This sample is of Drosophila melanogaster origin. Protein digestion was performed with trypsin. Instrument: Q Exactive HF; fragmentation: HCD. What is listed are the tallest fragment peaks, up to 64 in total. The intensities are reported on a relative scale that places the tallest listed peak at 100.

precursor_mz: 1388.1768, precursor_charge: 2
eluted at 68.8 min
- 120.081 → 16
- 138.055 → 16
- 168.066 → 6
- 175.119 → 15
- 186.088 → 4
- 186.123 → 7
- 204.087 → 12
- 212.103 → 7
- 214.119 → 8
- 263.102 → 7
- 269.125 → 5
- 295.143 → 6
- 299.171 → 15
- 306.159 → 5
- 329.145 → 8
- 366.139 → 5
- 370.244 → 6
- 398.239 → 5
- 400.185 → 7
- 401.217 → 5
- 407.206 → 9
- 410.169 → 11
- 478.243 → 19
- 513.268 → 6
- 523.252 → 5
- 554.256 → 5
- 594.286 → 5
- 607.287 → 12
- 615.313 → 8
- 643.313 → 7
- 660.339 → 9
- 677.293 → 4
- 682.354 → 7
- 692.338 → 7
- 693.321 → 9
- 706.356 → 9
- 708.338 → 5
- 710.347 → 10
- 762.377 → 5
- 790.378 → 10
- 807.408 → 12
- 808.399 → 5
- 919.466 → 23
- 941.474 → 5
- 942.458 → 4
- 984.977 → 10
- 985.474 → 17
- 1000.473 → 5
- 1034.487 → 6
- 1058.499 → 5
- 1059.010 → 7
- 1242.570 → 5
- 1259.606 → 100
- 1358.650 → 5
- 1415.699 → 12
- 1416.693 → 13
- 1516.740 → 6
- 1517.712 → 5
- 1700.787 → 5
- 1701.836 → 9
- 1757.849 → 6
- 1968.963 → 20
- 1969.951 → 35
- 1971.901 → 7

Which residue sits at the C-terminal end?
That is arginine (R).

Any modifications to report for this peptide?
None to report.

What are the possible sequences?
LANVDFFPNGPSTGVPGADNVVEATMR
Match confidence: confident, 99%

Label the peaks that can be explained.
ion	m/z
F immonium	120.081
y1	175.119
AN internal	186.088
NV-CO internal	186.123
PN internal	212.103
NV internal	214.119
DF internal	263.102
PNG internal	269.125
FF internal	295.143
b3	299.171
y2	306.159
NVD internal	329.145
a4	370.244
b4	398.239
ANVD internal	400.185
y3	407.206
DFF internal	410.169
y4	478.243
b5	513.268
PNGPST internal	554.256
y5	607.287
b6-NH3	643.313
b6	660.339
y6	706.356
b7-NH3	790.378
b7	807.408
y8	919.466
y20 2+	984.977
y20 2+ 13C	985.474
y9	1034.487
y21 2+	1058.499
b12-NH3	1242.570
b12	1259.606
y14	1415.699
y14 13C	1416.693
b15	1516.740
y18	1757.849
y20	1968.963
y20 13C	1969.951

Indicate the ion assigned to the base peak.
You are looking at b12 at m/z 1259.606, which corresponds to the first 12 residues (LANVDFFPNGPS), charge 1+.

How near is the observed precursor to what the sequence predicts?
m/z (calc) = 1388.1740; error = +2.0 ppm.